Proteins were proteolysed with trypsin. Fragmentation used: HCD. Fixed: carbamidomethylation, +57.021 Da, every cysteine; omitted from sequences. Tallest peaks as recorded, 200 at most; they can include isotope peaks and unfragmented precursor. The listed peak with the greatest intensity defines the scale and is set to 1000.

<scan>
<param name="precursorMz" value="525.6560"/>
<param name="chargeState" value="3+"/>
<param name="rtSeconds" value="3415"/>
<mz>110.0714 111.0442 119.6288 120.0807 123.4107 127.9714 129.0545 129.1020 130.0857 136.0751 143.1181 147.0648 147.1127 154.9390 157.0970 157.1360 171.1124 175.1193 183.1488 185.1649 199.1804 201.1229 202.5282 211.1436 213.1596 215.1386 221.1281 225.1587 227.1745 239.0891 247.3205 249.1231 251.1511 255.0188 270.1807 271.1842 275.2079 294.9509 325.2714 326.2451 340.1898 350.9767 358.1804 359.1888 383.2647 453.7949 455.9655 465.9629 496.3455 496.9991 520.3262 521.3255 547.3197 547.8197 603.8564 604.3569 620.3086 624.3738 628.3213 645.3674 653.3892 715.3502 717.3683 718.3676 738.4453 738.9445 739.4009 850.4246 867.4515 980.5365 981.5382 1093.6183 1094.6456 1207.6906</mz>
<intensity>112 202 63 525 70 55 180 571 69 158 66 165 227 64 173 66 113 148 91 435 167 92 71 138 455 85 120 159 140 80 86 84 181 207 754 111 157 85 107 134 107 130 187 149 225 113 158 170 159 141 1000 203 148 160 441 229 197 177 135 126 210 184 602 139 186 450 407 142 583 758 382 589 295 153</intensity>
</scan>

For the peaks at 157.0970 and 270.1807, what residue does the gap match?
It works out to 113.0837, which fits leucine or isoleucine (L/I) (residue mass 113.0841).

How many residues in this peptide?
The peptide has 14 residues.

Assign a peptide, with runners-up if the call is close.
#1 VGLVLLLQDYSVKK - 99%

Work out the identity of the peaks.
147.1127 is y1; 275.2079 is y2; 624.3738 is y5; 739.4009 is y6; 867.4515 is y7; 980.5365 is y8; 1093.6183 is y9; 547.3197 is y9^2+; 603.8564 is y10^2+; 653.3892 is y11^2+; 738.4453 is y13^2+; 157.0970 is b2; 270.1807 is b3; 130.0857 is y1-NH3; 850.4246 is y7-NH3; 129.1020 is a2; 326.2451 is internal-LVL; 383.2647 is internal-GLVL; 136.0751 is immonium Y; 271.1842 is b3 13C; 547.8197 is y9^2+ 13C; 604.3569 is y10^2+ 13C; 981.5382 is y8 13C

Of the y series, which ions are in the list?
y1, y2, y5, y6, y7, y8, y9, y10, y11 and y13.

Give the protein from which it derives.
RPA-related protein RADX (RADX, Q6NSI4), residues 292 to 305.